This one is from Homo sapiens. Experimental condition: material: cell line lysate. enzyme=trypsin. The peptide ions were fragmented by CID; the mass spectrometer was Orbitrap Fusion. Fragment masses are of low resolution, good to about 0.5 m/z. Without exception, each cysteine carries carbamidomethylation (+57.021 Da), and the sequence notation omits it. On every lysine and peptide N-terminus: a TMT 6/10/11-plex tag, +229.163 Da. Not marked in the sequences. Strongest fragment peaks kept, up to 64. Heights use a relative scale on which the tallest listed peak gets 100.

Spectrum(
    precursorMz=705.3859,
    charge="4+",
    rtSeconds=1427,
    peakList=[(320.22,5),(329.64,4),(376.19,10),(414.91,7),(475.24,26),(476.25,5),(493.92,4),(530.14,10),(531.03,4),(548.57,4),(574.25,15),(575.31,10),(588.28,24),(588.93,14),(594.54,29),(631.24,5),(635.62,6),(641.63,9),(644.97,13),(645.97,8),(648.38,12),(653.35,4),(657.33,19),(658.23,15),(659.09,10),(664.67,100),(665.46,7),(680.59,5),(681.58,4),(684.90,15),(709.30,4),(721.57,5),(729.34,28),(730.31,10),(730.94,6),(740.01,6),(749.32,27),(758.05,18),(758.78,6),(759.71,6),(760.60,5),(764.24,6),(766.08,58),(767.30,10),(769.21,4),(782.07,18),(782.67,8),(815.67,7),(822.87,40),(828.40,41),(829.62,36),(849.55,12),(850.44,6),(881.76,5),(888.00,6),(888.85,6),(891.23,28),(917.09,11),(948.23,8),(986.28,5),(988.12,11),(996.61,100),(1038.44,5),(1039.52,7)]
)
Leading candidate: NADQAVPLHLACQQGHFQVVK (prob. 99%)
Modifications: only the fixed ones | Calculated monoisotopic mass: 2817.5114 Da | Precursor mass error: +1.1 ppm | Protein match: Ankyrin repeat domain-containing protein 27 (ANKRD27, Q96NW4) | Precursor neutral mass: 2817.514 Da | Order not shown by the fragments: N1-D3, Q4-A5, P7-L8, A11-G15, F17-Q18
Peak identities:
* 376.19 = y1
* 475.24 = y2
* 574.25 = y3
* 849.55 = y5
* 766.08 = y11 2+
* 822.87 = y12 2+
* 891.23 = y13 2+
* 594.54 = y13 3+
* 664.67 = y15 3+
* 530.14 = b3
* 729.34 = b5
* 828.40 = b6
* 1038.44 = b8
* 588.28 = b9 2+
* 644.97 = b10 2+
* 917.09 = b15 2+
* 657.33 = b16 3+
* 749.32 = b18 3+
* 782.07 = b19 3+
* 476.25 = y2 isotope
* 531.03 = b3 isotope
* 850.44 = y5 isotope